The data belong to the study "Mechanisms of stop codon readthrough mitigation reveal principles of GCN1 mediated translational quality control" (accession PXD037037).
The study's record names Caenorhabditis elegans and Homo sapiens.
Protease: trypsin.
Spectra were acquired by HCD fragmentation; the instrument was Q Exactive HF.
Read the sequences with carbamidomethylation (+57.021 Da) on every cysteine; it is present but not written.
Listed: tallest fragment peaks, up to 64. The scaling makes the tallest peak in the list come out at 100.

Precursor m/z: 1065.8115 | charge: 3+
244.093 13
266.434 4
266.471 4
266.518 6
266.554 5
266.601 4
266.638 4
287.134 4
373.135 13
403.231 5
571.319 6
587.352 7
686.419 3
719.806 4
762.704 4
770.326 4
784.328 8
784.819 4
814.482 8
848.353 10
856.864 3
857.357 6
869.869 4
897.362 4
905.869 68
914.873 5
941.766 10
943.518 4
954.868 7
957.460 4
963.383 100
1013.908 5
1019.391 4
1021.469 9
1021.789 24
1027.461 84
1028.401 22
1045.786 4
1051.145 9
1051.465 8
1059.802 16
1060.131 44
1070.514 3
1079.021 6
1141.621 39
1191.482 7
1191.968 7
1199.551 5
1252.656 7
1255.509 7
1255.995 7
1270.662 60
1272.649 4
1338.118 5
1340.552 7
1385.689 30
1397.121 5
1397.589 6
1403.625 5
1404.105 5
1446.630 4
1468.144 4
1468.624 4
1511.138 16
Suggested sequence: DQEMNYEESRREQDDEPTEQVAIVER
Reliability: confident, 99%
Precursor error: +2.1 ppm | Matched intensity: 79% | Bonds covered: 19 of 25 | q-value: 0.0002 | Species: Caenorhabditis elegans | Neutral mass: 3194.413 Da
Fragment matches: 244.09 is b2; 287.13 is y2-NH3; 373.14 is b3; 403.23 is y3; 571.32 is y10²⁺; 587.35 is y5; 686.42 is y6; 719.81 is b11²⁺; 784.33 is b12²⁺; 814.48 is y7; 848.35 is b13²⁺; 897.36 is b14-NH3²⁺; 905.87 is b14²⁺; 941.77 is y23³⁺; 943.52 is y8; 954.87 is b15-NH3²⁺; 957.46 is y16²⁺; 963.38 is b15²⁺; 1019.39 is b16-NH3²⁺; 1027.46 is y25³⁺; 1059.80 is parent-H2O³⁺; 1060.13 is parent-NH3³⁺; 1070.51 is y18-NH3²⁺; 1079.02 is y18²⁺; 1141.62 is y10; 1191.48 is b19²⁺; 1199.55 is y20-NH3²⁺; 1252.66 is y11-H2O; 1255.51 is b20²⁺; 1270.66 is y11; 1338.12 is y22-NH3²⁺; 1340.55 is b22²⁺; 1385.69 is y12; 1397.12 is b23²⁺; 1403.63 is y23-NH3²⁺; 1446.63 is b24²⁺; 1468.14 is y24-NH3²⁺; 1511.14 is b25²⁺